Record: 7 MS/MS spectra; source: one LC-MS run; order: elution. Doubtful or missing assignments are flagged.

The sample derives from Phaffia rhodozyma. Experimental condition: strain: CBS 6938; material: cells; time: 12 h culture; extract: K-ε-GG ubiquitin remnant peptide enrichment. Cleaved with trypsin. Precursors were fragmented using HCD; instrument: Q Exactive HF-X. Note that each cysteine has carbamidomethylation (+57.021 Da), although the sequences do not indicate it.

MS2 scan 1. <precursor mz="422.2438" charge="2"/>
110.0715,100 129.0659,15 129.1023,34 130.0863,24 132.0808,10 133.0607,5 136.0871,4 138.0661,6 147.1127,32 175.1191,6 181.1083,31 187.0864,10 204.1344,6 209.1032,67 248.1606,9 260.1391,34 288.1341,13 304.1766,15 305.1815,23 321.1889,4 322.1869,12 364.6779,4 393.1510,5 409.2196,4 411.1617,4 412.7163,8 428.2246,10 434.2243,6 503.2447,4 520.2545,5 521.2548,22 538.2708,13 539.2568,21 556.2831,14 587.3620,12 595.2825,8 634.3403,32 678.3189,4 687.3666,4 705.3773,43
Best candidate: AGQGK[+114.0429]LR
Confidence in the match: 90%
Competing matches: n/a
Ions assigned: 539.26 is b5-17 | 129.07 is b2 | 556.28 is b5 | 538.27 is b5-18 | 587.36 is y4 | 175.12 is y1
Apparently also in the isolation window: HAISEGTK [z=2] - 147.11 is y1 | 209.10 is b2 | 248.16 is y2 | 305.18 is y3 | 322.19 is b3 | 409.22 is b4 | 434.22 is y4 | 521.25 is y5 | 595.28 is b6 | 634.34 is y6 | 705.38 is y7

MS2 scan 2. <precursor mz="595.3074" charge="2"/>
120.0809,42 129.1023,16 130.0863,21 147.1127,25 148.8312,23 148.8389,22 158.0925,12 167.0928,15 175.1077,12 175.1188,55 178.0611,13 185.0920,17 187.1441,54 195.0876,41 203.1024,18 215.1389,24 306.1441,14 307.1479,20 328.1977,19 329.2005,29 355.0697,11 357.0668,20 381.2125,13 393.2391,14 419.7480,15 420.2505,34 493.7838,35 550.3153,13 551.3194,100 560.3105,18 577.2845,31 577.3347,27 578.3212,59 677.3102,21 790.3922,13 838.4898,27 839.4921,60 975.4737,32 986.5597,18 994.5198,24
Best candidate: TLGQLGEQSEK
Confidence in the match: 90%
Competing matches: n/a
Ions assigned: 187.14 is a2 | 975.47 is y9 | 147.11 is y1 | 215.14 is b2 | 130.09 is y1-17 | 677.31 is y6 | 129.10 is y1-18 | 790.39 is y7

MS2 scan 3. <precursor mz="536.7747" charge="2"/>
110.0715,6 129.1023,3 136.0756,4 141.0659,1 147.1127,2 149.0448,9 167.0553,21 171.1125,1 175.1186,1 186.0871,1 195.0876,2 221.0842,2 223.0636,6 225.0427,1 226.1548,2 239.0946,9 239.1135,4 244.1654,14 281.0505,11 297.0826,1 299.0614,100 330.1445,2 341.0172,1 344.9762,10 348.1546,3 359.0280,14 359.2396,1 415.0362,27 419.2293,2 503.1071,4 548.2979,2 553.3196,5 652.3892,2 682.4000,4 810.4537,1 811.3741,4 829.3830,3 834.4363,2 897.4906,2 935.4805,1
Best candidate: HTLSFQDPK
Confidence in the match: 90%
Competing matches: n/a
Ions assigned: 244.17 is y2 | 110.07 is immonium H | 239.11 is b2 | 811.37 is b7-18 | 829.38 is b7 | 129.10 is y1-18 | 226.15 is y2-18 | 147.11 is y1 | 834.44 is y7 | 935.48 is y8

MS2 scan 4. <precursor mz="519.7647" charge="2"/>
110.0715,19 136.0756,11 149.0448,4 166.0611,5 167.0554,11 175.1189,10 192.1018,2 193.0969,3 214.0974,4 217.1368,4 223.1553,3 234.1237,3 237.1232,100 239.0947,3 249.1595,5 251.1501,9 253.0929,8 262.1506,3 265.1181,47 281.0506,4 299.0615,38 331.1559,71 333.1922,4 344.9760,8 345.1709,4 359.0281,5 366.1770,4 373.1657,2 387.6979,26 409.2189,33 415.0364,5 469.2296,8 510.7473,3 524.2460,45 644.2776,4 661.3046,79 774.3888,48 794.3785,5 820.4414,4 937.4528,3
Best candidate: SNSNAAISFK
Confidence in the match: 60%
Competing matches: n/a
Ions assigned: no assignments
Apparently also in the isolation window: TYIHDFSR [z=2] - 175.12 is y1 | 262.15 is y2 | 265.12 is b2 | 409.22 is y3 | 524.25 is y4 | 661.30 is y5 | 774.39 is y6 | 937.45 is y7

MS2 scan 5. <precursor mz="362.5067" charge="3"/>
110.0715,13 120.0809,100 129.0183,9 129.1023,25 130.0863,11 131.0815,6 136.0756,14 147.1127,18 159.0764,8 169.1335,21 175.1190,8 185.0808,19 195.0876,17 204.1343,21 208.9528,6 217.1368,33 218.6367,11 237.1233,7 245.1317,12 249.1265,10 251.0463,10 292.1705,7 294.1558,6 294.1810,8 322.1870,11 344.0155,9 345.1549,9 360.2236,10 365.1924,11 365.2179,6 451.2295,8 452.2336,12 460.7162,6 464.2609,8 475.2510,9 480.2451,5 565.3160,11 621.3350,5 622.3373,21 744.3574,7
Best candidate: FGHTYDAFK
Confidence in the match: 99%
Competing matches: n/a
Ions assigned: 120.08 is immonium F | 129.10 is y1-18 | 147.11 is y1 | 136.08 is immonium Y | 110.07 is immonium H | 130.09 is y1-17 | 294.18 is y2 | 744.36 is y6 | 460.72 is y8-18(2+) | 365.22 is y3 | 480.25 is y4

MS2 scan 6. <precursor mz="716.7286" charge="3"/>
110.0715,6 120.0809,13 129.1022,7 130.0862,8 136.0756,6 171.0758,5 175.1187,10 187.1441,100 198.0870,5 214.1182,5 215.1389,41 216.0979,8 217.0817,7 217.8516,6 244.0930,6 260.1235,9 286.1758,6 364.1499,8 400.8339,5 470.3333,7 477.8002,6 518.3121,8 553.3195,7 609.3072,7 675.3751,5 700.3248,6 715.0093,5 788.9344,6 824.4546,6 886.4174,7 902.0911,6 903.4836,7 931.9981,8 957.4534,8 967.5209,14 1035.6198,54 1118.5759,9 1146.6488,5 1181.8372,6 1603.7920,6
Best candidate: TLAGSAAGDQLQPPEKNPLLK
Confidence in the match: 90%
Competing matches: n/a
Ions assigned: 187.14 is y3(2+) | 1035.62 is y9 | 215.14 is b2 | 967.52 is y19(2+) | 518.31 is y9(2+) | 932.00 is y18(2+) | 130.09 is y1-17 | 216.10 is int AGS | 470.33 is y4 | 903.48 is y17(2+) | 129.10 is y1-18 | 788.93 is y14(2+) | 286.18 is b3 | 244.09 is int DQ | 824.45 is y15(2+) | 198.09 is int AGS-18 | 1146.65 is y10-17

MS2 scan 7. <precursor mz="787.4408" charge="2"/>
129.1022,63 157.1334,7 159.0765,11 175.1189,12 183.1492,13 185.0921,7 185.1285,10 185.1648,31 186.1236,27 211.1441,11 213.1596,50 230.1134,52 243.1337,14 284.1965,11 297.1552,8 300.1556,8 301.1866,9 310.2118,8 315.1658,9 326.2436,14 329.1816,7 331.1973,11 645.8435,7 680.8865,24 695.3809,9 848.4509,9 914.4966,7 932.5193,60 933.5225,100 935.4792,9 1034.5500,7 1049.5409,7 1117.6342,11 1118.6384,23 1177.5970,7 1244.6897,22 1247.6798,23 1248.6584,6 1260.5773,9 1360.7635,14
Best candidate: AIVLQDKFENLGAR
Confidence in the match: 90%
Competing matches: n/a
Ions assigned: 175.12 is y1 | 284.20 is b3 | 185.13 is b2 | 695.38 is y12(2+) | 1177.60 is y10 | 645.84 is y11(2+) | 157.13 is a2 | 1049.54 is y9